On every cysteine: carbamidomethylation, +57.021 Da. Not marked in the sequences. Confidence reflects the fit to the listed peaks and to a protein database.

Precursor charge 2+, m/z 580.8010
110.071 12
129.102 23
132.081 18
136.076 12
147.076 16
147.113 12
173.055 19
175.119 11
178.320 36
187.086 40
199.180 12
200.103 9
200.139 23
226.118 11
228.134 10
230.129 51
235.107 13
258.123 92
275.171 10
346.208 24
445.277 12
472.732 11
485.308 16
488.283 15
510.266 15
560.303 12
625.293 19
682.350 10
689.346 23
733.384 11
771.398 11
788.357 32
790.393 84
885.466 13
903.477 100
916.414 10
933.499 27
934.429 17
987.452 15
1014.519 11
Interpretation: AWLTEDVAQK [99%]
PTMs: none; Chemical formula: C52H81N13O17; Calculated monoisotopic mass: 1159.5873 Da; Precursor mass error: +0.1 ppm; Share of listed intensity explained: 51%; Bonds covered: 8 of 9; Observed mass: 1159.587 Da; Order not fixed by the main ion series: A1-W2
Labelled peaks: y1 at 147.113; y2 at 275.171; y3 at 346.208; y4 at 445.277; y5 at 560.303; y6 at 689.346; y7 at 790.393; y8 at 903.477; b2 at 258.123; y1-H2O at 129.102; y8-H2O at 885.466; a2 at 230.129; internal AQ at 200.103

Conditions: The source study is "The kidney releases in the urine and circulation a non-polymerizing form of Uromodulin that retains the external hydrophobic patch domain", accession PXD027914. Experimental condition: organism: Homo sapiens; method: Orbitrap Fusion Lumos, trypsin digest, EThcD. Proteins were subjected to digestion with trypsin. Fragmentation used: HCD.